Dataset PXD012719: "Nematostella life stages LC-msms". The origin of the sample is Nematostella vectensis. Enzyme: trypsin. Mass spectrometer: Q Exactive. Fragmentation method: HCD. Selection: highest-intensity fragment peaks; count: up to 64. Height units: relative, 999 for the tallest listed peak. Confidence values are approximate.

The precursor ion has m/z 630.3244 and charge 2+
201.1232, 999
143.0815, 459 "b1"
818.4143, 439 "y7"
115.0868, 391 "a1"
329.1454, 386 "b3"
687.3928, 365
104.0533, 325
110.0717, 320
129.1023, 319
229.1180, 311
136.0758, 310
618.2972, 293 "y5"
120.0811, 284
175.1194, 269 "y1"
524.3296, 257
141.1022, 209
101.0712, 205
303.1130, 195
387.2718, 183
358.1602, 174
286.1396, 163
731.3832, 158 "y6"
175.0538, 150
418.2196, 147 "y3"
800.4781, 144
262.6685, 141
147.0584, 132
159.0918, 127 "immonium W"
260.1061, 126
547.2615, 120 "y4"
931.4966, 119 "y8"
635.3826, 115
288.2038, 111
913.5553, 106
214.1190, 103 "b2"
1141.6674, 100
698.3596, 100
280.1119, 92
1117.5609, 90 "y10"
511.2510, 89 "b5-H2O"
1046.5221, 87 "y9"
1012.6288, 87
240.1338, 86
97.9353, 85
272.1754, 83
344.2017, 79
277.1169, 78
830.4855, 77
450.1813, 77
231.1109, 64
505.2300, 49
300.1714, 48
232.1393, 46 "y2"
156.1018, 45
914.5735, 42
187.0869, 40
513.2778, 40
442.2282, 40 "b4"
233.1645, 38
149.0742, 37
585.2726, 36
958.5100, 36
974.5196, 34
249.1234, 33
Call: [Carbamyl]-VADISLAEWGR
Conf.: 90%
Other possibilities: none in contention
PTMs: carbamylation on the N-terminus; Formula: C55H86N16O18; Theoretical neutral mass: 1258.6306 Da; Precursor mass error: +2.9 ppm; Cleavages seen: 10 of 10; Source protein: Adenosylhomocysteinase (NEMVEDRAFT_v1g234207, A7RME1); Protein positions: 11-21; Organism: Nematostella vectensis; Neutral mass: 1258.634 Da